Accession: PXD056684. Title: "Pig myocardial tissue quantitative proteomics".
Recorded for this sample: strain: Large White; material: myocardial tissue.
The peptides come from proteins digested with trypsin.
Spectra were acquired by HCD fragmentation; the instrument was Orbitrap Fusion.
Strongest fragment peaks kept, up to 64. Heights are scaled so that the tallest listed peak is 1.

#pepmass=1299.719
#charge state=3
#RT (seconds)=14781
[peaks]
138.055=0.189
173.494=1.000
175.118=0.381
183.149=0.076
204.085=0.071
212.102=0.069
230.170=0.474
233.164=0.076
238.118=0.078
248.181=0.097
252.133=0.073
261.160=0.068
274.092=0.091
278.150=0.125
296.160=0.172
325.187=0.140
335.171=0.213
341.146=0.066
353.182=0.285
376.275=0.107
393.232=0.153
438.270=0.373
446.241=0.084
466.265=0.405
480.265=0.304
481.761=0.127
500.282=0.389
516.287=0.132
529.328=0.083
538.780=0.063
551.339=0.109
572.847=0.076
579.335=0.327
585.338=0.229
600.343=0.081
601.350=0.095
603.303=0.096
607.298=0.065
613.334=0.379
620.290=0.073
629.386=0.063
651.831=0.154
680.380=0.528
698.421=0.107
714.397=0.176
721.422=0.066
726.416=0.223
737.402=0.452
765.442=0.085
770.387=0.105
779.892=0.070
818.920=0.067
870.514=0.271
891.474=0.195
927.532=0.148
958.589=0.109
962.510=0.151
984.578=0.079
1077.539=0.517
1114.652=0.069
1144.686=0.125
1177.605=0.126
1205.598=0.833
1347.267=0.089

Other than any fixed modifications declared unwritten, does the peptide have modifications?
Yes. Present: a TMT 6/10/11-plex tag on the N-terminus and a TMT 6/10/11-plex tag on K29.

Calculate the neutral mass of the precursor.
3896.135 Da, the result of (m/z minus 1.00728) times 3.

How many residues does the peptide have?
Length: 33 residues.

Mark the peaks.
y1 +R at 175.118 | y4 +PLD at 500.282 | y6 +TK[TMT6plex] at 958.589 | y7 2+ +V at 529.328 | y8 +S at 1144.686 | y8 2+ at 572.847 | y9 2+ +L at 629.386 | y12 2+ +SGQ at 765.442 | y14 2+ +PI at 870.514 | y15 2+ +N at 927.532 | b1 +[TMT6plex]-Y at 393.232 | b2 +S at 480.265 | b3 +V at 579.335 | b4 +T at 680.380 | b5 +G at 737.402 | b7 +PG at 891.474 | b8 +A at 962.510 | b9 +D at 1077.539 | b10 +Q at 1205.598 | a3 at 551.339 | a10 at 1177.605 | NP internal at 212.102 | IF-CO internal at 233.164 | IF internal at 261.160 | PPT-H2O internal at 278.150 | PPT internal at 296.160 | INP internal at 325.187 | DQP internal at 341.146 | PPTG internal at 353.182 | IINP internal at 438.270 | PPTGI internal at 466.265 | PPTGIF internal at 613.334 | intact tag at 230.170

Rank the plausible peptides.
[TMT6plex]-YSVTGPGADQPPTGIFIINPISGQLSVTK[TMT6plex]PLDR (confidence 0.99)

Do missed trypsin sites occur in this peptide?
None were missed.

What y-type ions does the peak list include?
y1, y4, y6, y7, y8, y9, y12, y14 and y15.

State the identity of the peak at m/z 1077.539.
That peak, m/z 1077.539, is b9: the first 9 residues (YSVTGPGAD), charge 1+.